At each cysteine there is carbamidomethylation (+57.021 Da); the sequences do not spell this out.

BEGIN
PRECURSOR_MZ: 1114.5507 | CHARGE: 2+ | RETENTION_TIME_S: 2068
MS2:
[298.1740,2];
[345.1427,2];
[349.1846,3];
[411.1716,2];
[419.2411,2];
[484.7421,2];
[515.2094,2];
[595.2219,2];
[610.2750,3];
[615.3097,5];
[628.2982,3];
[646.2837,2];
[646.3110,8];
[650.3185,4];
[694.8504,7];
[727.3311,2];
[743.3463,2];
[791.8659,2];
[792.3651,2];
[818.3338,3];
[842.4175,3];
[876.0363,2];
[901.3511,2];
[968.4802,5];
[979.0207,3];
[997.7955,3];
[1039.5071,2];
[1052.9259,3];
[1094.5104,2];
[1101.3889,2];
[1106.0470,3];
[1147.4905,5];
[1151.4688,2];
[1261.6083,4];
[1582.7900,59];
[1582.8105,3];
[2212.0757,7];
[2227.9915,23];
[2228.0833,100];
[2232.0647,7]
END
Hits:
#1 LSSDAATPPPPPEPPPEEPFR, probability 0.90
Mods: none; Calculated mass: 2227.0797 Da; Mass error: +3.2 ppm; Bonds covered: 6 of 20; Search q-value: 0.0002; From protein: Multimodular transpeptidase-transglycosylase PbpC (pbpC, A0A0H3CES2); Position in protein: 47-67; Measured neutral mass: 2227.087 Da
Fragment annotation:
419.24: y3 +PFR
968.48: y8
694.85: y12^2
1582.79: y14 +PP
842.42: y15^2 +T
646.31: b7
743.35: b8 +P
628.30: b7-H2O
1106.05: parent-NH3^2
2228.08: parent
345.14: internal-SDAA
615.31: internal-PPPPPE

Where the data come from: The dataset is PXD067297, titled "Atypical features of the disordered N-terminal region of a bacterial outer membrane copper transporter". Organism of origin: Caulobacter vibrioides NA1000. Digestion was done with trypsin. The experiment used timsTOF Pro as its mass spectrometer.